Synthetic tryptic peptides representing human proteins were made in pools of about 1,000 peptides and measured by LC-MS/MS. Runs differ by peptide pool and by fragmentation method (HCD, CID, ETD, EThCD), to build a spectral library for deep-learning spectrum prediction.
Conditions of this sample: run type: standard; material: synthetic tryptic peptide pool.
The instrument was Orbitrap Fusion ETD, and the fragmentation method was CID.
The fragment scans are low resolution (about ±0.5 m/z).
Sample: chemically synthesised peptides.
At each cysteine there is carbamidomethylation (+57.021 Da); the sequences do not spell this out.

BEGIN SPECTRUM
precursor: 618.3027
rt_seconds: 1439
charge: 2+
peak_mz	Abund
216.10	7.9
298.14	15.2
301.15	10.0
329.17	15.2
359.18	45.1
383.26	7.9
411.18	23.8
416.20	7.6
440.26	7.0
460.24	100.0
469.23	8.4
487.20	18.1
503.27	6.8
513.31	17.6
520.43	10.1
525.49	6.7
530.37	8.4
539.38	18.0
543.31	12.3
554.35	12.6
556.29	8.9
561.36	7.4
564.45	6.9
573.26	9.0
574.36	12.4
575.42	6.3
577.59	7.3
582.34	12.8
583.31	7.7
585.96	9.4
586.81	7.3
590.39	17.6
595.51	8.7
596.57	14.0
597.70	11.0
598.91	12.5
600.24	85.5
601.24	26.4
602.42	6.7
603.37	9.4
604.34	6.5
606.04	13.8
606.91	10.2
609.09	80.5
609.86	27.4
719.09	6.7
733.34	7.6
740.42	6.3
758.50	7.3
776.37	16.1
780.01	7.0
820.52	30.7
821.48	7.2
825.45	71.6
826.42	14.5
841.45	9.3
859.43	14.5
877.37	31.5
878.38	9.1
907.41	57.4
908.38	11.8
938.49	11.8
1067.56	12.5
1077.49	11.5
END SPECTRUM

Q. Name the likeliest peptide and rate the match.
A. SAGLSSCITPDK, probability 99%

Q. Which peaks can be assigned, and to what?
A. 216.10 b3; 301.15 a4; 329.17 b4; 359.18 y3; 416.20 b5; 460.24 y4; 503.27 b6; 539.38 y10++; 556.29 y5-NH3; 573.26 y5; 609.09 precursor-H2O++; 733.34 y6; 776.37 b8; 820.52 y7; 821.48 y7 13C; 859.43 b9-H2O; 877.37 b9; 878.38 b9 13C; 907.41 y8; 908.38 y8 13C; 1077.49 y10